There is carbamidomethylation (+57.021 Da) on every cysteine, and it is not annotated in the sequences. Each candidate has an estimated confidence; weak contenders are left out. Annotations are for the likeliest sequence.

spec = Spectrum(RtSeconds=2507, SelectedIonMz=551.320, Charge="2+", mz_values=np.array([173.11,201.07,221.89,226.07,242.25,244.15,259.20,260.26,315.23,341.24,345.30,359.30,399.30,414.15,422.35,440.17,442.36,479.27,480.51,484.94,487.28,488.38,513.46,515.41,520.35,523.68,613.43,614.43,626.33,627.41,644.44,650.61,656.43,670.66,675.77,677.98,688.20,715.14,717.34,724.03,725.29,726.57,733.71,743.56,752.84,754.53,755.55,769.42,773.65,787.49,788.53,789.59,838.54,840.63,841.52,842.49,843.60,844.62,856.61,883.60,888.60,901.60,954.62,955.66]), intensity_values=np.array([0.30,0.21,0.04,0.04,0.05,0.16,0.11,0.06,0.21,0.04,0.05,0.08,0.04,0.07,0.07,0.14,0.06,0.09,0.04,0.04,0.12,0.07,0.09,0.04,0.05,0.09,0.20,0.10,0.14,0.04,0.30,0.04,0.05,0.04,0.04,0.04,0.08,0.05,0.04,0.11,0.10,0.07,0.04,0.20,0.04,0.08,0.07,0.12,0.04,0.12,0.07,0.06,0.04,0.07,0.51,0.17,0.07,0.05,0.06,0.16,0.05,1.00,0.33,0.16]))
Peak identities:
  244.15 y2
  315.23 y3
  513.46 y5
  644.44 y6
  743.56 y7
  901.60 y9
  201.07 b2
  359.30 b4
  787.49 b8
  726.57 y7-NH3
  883.60 y9-H2O
  341.24 b4-H2O
  440.17 b5-H2O
  769.42 b8-H2O
  840.63 b9-H2O
  173.11 a2
  788.53 b8 13C
Leading candidate: TVGTVMVVAPK (confidence 99%)
Modifications: none
Monoisotopic mass: 1100.6264 Da
Source protein: Ig mu chain C region (JEQ12_008126, A0A835ZX73)
Residues: 161-171
Taxon: Ovis aries
Precursor neutral mass: 1100.625 Da
Residues whose order the peaks leave open: T1-V2, G3-T4, P10-K11

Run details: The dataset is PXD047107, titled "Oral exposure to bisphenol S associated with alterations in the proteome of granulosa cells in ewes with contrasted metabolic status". The sample was obtained from Ovis aries. Digest: trypsin. The instrument was LTQ Orbitrap Velos. Expect fragment mass errors of up to 0.5 m/z.